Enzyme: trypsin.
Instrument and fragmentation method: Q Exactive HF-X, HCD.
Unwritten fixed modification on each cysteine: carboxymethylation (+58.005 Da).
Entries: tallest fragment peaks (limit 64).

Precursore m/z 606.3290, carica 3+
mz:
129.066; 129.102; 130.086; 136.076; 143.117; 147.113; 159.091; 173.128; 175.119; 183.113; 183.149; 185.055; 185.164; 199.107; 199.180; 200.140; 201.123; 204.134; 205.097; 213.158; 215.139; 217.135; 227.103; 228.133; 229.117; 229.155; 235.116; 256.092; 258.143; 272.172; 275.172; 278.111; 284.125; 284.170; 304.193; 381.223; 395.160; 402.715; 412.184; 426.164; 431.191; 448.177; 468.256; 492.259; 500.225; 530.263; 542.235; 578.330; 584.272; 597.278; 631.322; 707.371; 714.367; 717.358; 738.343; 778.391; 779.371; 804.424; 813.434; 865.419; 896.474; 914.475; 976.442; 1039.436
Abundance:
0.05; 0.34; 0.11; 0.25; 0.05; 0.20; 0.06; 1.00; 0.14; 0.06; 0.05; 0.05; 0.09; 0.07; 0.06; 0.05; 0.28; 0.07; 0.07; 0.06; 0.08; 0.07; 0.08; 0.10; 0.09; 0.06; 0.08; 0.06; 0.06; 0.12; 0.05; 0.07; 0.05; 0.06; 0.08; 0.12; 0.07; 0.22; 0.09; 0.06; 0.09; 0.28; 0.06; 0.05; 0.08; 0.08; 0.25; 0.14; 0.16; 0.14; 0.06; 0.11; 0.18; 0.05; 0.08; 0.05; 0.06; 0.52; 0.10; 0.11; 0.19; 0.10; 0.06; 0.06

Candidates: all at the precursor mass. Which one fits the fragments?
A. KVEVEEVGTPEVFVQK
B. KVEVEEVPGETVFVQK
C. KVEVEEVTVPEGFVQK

C
Tally of matched b and y ions: 4 for A, 4 for B and 9 for C.

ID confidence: almost certain, 99%
Annotation:
* 804.424 = y7
* 129.102 = y1-H2O
* 402.715 = y7(2+)
* 147.113 = y1
* 896.474 = b8-H2O
* 714.367 = b6
* 578.330 = y5
* 130.086 = y1-NH3
* 707.371 = y6
* 914.475 = b8
* 813.434 = b7
* 431.191 = int(PEGF)
* 530.263 = int(PEGFV)
* 258.143 = y2-NH3
* 284.125 = int(PEG)
* 275.172 = y2